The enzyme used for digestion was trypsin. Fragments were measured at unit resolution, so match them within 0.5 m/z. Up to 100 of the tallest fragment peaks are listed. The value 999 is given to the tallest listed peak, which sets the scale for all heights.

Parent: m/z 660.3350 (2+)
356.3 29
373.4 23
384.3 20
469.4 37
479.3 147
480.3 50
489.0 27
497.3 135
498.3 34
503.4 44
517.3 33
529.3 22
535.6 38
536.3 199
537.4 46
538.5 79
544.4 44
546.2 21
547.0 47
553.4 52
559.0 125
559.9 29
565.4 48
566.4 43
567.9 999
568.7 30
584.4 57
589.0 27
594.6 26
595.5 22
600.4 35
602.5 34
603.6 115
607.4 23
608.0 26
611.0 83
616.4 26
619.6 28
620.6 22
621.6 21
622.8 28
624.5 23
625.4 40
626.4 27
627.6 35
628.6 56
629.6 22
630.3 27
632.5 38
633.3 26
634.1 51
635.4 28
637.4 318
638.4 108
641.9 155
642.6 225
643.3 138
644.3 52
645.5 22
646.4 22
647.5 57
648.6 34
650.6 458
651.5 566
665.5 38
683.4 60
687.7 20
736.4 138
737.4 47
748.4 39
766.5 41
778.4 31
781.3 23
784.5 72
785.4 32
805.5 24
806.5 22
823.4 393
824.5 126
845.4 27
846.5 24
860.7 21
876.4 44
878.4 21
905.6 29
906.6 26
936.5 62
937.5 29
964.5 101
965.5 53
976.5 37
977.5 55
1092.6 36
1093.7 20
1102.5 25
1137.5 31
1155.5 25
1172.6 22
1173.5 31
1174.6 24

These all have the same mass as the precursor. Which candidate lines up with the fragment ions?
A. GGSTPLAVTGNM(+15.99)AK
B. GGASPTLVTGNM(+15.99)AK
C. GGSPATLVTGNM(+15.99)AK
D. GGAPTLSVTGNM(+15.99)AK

Answer: D (GGAPTLSVTGNM(+15.99)AK). Matched ions (b and y): 11 for A, 11 for B, 11 for C and 15 for D.

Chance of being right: 0.99
Peak labels: {"384.3": "b5", "479.3": "y4 or b6-H2O", "497.3": "b6", "498.3": "b6 13C", "536.3": "y5", "537.4": "y5 13C", "559.0": "y11-H2O²⁺", "567.9": "y11²⁺", "584.4": "b7", "603.6": "y12²⁺", "637.4": "y6", "638.4": "y6 13C", "651.5": "parent-H2O²⁺", "665.5": "b8-H2O", "683.4": "b8", "736.4": "y7", "737.4": "y7 13C", "766.5": "b9-H2O", "784.5": "b9", "785.4": "b9 13C", "823.4": "y8", "824.5": "y8 13C", "936.5": "y9", "1102.5": "b12", "1173.5": "b13", "1174.6": "b13 13C"}